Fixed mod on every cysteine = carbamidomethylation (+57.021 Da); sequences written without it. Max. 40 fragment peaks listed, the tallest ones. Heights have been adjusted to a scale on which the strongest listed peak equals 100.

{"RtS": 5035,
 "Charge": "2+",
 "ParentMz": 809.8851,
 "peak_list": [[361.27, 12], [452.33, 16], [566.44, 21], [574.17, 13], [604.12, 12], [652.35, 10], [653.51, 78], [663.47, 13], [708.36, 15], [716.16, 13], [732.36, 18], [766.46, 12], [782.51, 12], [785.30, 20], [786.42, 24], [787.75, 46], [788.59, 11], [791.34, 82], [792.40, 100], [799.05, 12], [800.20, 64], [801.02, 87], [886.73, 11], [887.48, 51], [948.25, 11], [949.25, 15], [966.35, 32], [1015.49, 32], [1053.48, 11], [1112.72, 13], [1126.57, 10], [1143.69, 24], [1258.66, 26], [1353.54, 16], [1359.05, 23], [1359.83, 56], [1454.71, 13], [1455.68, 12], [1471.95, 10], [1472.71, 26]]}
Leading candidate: CVTDQQAYSNWLK(+6) (99%)
PTMs: a heavy SILAC label on K13; Precursor mass error: +0.2 ppm; Matched intensity: 50%; Cleavages seen: 9 of 12; From protein: Uncharacterized protein YKL023W (YKL023W, P36103); Taxon: Saccharomyces cerevisiae; Measured neutral mass: 1617.756 Da
Fragment matches: b3 361.27; y3 452.33; y4 566.44; b5 604.12; y5 653.51; b6 732.36; b7-H2O 785.30; b7-NH3 786.42; precursor-H2O^2+ 801.02; y7 887.48; b8 966.35; y8 1015.49; b9 1053.48; y9-NH3 1126.57; y9 1143.69; y10 1258.66; b11 1353.54; y11 1359.83

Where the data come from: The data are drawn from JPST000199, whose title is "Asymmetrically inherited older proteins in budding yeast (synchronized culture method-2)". Organism of origin: Saccharomyces cerevisiae. The study seeks yeast proteins whose older copies are preferentially retained by mother cells at division, which may contribute to replicative aging. Virgin G1 cells were grown through one synchronized cycle while newly synthesized proteins were labelled with stable-isotope amino acids; mother and daughter cells were then separated and their proteomes analysed in three datasets, each fractionated. Conditions of this sample: run type: fraction series; material: daughter cells; time: one synchronized cell cycle from virgin G1 cells; fraction: 8. Digestion protease: trypsin. The measurements were made on LTQ Orbitrap. Fragment tolerance: 0.5 m/z.